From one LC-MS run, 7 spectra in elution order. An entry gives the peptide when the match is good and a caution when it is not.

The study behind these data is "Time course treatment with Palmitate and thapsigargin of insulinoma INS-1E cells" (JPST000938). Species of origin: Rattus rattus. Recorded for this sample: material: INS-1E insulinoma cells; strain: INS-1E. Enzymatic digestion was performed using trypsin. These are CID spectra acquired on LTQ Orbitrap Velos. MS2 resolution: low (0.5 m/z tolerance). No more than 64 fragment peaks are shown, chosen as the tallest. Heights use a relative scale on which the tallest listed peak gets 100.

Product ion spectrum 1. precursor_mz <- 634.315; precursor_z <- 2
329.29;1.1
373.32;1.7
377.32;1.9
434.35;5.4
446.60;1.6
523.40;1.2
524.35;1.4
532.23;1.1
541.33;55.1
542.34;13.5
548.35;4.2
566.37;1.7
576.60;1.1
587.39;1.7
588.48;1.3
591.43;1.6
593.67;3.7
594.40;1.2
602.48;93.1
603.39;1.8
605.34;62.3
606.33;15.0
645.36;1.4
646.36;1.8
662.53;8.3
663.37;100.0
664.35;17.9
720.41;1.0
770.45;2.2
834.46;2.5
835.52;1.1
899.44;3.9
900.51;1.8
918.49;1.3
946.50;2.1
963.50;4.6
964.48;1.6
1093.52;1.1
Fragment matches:
434.35,b1
548.35,b2
605.34,y5
606.33,y5 isotope
663.37,b3
664.35,b3 isotope
834.46,y7
835.52,y7 isotope
946.50,b6
1093.52,b7
Proposed peptides:
1. (itraq8)-ENDPSVM(ox)R: fairly confident, 90%
Source protein: Acetyl-CoA carboxylase 1 (Acaca, P11497); Position in protein: 747-754; Measured neutral mass: 1266.615 Da; Order not shown by the fragments: P4-V6

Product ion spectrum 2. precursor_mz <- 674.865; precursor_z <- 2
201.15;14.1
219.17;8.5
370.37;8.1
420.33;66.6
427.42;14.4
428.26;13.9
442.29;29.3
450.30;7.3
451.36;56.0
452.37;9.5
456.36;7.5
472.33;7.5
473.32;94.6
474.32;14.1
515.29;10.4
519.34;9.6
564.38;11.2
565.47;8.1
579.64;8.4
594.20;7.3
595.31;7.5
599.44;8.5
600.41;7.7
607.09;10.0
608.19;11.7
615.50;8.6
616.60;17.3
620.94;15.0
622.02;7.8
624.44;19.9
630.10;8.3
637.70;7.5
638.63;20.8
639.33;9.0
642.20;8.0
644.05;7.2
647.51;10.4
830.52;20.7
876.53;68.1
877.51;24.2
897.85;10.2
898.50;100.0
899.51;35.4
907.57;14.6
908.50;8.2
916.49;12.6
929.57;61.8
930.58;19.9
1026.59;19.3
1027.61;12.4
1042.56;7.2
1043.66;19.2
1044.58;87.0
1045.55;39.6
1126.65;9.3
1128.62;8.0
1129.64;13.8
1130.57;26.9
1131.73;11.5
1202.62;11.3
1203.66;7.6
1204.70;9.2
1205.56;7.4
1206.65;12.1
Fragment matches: none
Proposed peptides: unknown
Measured neutral mass: 1347.715 Da

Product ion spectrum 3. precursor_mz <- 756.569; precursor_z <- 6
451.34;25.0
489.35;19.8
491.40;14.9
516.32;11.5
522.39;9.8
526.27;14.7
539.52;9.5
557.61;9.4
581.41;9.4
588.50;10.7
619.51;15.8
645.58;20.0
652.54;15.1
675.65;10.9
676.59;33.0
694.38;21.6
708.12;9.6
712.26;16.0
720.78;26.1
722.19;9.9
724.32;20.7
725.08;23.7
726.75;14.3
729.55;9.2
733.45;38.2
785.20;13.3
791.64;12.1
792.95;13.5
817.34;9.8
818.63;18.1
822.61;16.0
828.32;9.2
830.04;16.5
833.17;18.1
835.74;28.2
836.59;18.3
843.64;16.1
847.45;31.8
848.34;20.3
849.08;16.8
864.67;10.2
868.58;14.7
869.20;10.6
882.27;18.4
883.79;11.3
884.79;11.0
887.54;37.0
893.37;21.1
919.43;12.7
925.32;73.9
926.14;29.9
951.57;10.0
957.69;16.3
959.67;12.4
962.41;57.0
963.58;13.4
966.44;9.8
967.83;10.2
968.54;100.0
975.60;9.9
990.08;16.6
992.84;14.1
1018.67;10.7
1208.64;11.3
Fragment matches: none
Proposed peptides: no reliable match
Measured neutral mass: 4533.370 Da

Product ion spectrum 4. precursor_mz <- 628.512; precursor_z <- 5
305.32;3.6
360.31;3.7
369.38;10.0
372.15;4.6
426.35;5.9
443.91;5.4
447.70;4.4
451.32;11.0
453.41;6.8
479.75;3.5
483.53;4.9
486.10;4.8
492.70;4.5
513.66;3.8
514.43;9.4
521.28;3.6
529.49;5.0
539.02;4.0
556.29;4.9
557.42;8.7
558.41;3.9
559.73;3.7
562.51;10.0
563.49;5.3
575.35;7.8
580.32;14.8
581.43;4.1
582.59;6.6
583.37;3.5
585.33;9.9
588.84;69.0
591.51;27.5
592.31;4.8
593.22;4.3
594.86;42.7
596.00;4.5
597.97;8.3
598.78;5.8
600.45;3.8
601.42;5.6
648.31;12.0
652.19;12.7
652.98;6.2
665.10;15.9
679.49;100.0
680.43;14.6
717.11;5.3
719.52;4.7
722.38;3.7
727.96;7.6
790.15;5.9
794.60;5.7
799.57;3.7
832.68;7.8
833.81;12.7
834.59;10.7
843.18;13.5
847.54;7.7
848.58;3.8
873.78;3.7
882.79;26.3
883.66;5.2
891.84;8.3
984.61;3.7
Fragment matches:
369.38,b1++
557.42,b4++
562.51,y13+++
588.84,y14-H2O+++
591.51,y8++
594.86,y14+++
665.10,y9++
679.49,b6++
722.38,y10++
843.18,y13++
891.84,y14++
Proposed peptides:
1. (itraq8)-K(itraq8)NDM(ox)DEPPSGDFGGDEEK(itraq8)SR: fairly confident, 85%
Source protein: Chromodomain-helicase-DNA-binding protein 4 (Chd4, E9PU01); Position in protein: 577-596; Measured neutral mass: 3137.524 Da; Order not shown by the fragments: N2-M4, D5-E6, P8-G10, G13-R20

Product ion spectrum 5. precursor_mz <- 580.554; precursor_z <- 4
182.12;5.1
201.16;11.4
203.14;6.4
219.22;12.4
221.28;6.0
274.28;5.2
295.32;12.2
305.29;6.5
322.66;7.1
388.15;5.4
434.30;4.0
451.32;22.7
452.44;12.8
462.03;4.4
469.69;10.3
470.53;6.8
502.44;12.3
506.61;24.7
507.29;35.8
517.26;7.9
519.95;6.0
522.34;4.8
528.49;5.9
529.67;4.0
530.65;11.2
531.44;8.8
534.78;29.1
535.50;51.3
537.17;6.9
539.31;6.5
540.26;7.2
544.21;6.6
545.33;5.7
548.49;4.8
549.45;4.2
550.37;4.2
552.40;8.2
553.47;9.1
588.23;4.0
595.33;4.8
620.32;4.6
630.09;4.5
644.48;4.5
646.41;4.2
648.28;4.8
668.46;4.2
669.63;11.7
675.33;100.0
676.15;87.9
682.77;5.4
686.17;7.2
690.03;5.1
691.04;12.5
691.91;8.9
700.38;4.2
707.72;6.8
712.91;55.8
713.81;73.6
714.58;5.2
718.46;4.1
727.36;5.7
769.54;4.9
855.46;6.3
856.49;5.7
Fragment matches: none
Proposed peptides: no reliable match
Measured neutral mass: 2318.187 Da

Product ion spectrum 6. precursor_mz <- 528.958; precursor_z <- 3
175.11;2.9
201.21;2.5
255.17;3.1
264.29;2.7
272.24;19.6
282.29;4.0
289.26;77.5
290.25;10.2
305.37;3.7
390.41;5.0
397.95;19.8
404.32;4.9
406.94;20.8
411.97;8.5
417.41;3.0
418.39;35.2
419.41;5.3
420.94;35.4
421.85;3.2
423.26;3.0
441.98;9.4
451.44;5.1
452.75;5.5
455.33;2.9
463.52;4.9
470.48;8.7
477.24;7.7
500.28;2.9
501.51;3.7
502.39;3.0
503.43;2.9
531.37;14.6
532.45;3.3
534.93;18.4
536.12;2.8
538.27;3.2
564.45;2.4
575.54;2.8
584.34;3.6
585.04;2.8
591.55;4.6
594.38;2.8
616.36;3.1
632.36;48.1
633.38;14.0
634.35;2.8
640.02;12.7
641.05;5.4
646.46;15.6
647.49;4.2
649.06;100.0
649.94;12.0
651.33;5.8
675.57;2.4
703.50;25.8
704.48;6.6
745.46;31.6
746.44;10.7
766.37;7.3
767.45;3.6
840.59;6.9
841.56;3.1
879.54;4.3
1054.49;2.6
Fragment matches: none
Proposed peptides: none found
Measured neutral mass: 1583.852 Da

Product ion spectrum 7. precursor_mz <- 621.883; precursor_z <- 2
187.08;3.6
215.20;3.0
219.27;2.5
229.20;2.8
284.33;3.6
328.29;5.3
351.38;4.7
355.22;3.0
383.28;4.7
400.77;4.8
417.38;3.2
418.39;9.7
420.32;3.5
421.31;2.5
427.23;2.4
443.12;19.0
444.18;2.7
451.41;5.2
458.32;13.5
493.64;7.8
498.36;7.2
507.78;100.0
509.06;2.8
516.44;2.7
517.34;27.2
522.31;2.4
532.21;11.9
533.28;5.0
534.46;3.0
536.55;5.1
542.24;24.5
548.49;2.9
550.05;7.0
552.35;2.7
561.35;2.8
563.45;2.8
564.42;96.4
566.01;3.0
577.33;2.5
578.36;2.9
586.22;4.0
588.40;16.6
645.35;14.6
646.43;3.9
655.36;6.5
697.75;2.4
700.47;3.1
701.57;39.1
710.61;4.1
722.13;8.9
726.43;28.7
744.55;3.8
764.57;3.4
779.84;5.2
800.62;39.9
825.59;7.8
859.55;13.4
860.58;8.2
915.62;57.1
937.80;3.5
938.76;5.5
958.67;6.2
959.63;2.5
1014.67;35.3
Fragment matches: none
Proposed peptides: no peptide assigned
Measured neutral mass: 1241.751 Da